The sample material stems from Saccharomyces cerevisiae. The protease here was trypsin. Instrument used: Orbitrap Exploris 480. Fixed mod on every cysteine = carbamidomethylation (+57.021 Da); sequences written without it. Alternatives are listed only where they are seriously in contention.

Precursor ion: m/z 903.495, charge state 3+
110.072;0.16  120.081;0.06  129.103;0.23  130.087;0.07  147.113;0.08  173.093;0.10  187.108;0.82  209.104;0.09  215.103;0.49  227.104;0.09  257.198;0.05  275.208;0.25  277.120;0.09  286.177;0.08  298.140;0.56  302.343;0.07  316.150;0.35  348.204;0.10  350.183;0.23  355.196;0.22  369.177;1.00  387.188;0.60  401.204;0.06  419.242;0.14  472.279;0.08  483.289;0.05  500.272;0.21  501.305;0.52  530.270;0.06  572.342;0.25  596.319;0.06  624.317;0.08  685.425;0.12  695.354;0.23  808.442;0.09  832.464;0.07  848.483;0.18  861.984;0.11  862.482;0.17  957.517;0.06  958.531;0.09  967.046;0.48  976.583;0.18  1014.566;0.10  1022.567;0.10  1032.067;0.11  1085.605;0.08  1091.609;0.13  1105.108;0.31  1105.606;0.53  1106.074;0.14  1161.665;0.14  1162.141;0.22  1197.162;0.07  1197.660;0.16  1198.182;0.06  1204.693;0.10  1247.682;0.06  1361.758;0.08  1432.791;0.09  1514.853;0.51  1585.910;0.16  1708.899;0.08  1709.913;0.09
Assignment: DVTAIFEPLHAPNVIDKYIAPEKK, probability 0.99
Modified residues: none; Molecular formula: C126H198N30O36; Calculated monoisotopic mass: 2707.4585 Da; Explained intensity: 83%; Taxon: Saccharomyces cerevisiae; Residues whose order the peaks leave open: D1-V2, F6-E7, P8-L9, P12-V14, P21-E22
Annotation:
110.072;0.16(Imm-H)  120.081;0.06(Imm-F)  129.103;0.23(y1-H2O)  130.087;0.07(y1-NH3)  147.113;0.08(y1)  173.093;0.10(int(TA))  187.108;0.82(a2)  209.104;0.09(int(HA))  215.103;0.49(b2)  227.104;0.09(int(EP))  257.198;0.05(y2-H2O)  275.208;0.25(y2)  277.120;0.09(int(FE))  286.177;0.08(int(TAI))  298.140;0.56(b3-H2O)  302.343;0.07(n/a)  316.150;0.35(b3)  348.204;0.10(int(PLH))  350.183;0.23(n/a)  355.196;0.22(int(PEK))  369.177;1.00(b4-H2O)  387.188;0.60(b4)  401.204;0.06(n/a)  419.242;0.14(int(PLHA))  472.279;0.08(a5)  483.289;0.05(y4-H2O)  500.272;0.21(b5)  501.305;0.52(y4)  530.270;0.06(n/a)  572.342;0.25(y5)  596.319;0.06(n/a)  624.317;0.08(n/a)  685.425;0.12(y6)  695.354;0.23(n/a)  808.442;0.09(n/a)  832.464;0.07(n/a)  848.483;0.18(y7)  861.984;0.11(y15^2)  862.482;0.17(y15^2 isotope)  957.517;0.06(n/a)  958.531;0.09(y17-NH3^2)  967.046;0.48(y17^2)  976.583;0.18(y8)  1014.566;0.10(n/a)  1022.567;0.10(y18-H2O^2)  1032.067;0.11(n/a)  1085.605;0.08(n/a)  1091.609;0.13(y9)  1105.108;0.31(y19^2)  1105.606;0.53(y19^2 isotope)  1106.074;0.14(n/a)  1161.665;0.14(y20^2)  1162.141;0.22(n/a)  1197.162;0.07(y21^2)  1197.660;0.16(y21^2 isotope)  1198.182;0.06(n/a)  1204.693;0.10(y10)  1247.682;0.06(y22^2)  1361.758;0.08(n/a)  1432.791;0.09(n/a)  1514.853;0.51(y13)  1585.910;0.16(y14)  1708.899;0.08(n/a)  1709.913;0.09(n/a)